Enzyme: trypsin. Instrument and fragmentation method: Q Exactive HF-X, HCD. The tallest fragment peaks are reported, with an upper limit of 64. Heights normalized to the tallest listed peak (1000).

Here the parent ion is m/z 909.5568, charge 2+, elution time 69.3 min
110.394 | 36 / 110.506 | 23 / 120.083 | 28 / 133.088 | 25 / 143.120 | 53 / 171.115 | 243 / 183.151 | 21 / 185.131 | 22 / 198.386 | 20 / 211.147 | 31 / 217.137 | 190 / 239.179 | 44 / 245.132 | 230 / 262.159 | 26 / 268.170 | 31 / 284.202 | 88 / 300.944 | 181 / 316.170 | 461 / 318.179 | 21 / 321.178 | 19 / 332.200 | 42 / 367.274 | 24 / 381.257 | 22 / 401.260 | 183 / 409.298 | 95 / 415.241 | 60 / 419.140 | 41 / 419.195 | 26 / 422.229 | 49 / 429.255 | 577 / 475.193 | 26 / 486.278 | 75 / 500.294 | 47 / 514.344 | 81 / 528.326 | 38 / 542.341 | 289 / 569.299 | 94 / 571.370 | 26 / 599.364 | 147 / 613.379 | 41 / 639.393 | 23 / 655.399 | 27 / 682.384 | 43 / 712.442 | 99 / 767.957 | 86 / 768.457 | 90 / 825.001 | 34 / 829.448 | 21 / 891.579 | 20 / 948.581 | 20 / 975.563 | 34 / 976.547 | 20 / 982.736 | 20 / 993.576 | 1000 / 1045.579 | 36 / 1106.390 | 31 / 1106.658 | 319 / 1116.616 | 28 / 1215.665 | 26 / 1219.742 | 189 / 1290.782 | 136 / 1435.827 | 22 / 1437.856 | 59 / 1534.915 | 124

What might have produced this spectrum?
VALPFAIIPLTIFTSSK
Estimated probability: 99%
Alternative assignments: nothing close

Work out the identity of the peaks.
120.083: imm F; 143.120: a2; 171.115: b2; 183.151: internal LP-CO; 185.131: internal AL; 211.147: internal LP; 217.137: internal PF-CO; 245.132: internal PF; 284.202: b3; 316.170: internal PFA; 321.178: y3; 332.200: internal FAI; 381.257: b4; 422.229: y4; 429.255: internal ALPF; 528.326: b5; 542.341: internal PFAII; 569.299: y5; 571.370: a6; 599.364: b6; 639.393: internal PFAIIP; 682.384: y6; 712.442: b7; 767.957: y14^2; 768.457: y14^2+i; 975.563: y9-H2O; 976.547: y9-NH3; 993.576: y9; 1106.658: y10; 1219.742: y11; 1290.782: y12; 1437.856: y13; 1534.915: y14

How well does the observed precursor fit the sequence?
Compared with the calculated m/z (909.5424), the error amounts to +15.8 ppm.

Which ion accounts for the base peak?
The ion y9 accounts for m/z 993.576: the last 9 residues (PLTIFTSSK), charge 1+.

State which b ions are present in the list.
b2, b3, b4, b5, b6 and b7.